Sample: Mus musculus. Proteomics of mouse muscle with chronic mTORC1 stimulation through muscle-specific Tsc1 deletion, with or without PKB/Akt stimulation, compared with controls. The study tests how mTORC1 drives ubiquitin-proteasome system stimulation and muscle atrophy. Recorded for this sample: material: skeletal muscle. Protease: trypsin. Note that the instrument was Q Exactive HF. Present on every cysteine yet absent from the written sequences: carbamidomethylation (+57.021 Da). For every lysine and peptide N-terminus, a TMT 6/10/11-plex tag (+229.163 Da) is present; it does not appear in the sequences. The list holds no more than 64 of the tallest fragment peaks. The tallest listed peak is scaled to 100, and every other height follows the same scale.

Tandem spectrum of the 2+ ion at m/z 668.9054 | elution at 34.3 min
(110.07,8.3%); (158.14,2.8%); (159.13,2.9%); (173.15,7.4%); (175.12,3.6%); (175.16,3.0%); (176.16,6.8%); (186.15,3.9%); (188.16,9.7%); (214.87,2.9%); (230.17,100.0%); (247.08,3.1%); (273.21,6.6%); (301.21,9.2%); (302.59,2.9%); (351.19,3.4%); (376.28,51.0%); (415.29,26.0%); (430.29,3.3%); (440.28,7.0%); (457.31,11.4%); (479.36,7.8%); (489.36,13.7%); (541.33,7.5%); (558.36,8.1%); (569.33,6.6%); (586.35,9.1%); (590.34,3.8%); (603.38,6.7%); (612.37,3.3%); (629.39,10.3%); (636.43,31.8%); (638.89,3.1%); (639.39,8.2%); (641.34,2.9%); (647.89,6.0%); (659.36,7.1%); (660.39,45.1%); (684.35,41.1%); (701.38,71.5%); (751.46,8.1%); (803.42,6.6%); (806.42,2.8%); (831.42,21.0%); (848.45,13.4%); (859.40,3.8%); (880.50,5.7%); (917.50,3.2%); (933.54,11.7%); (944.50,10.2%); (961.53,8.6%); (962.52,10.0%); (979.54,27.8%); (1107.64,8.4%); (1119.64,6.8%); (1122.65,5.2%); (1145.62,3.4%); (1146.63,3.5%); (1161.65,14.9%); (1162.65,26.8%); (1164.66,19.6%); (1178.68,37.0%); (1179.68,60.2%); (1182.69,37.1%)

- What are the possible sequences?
  AREDFIK
Assignment confidence: secure

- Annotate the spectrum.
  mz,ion
376.28,y1+
489.36,y2+
636.43,y3+
751.46,y4+
880.50,y5+
301.21,b1+
457.31,b2+
586.35,b3+
701.38,b4+
351.19,b4++
848.45,b5+
961.53,b6+
440.28,b2-NH3+
569.33,b3-NH3+
684.35,b4-NH3+
831.42,b5-NH3+
944.50,b6-NH3+
273.21,a1+
558.36,a3+
933.54,a6+
660.39,prec-NH3++
230.17,tag ion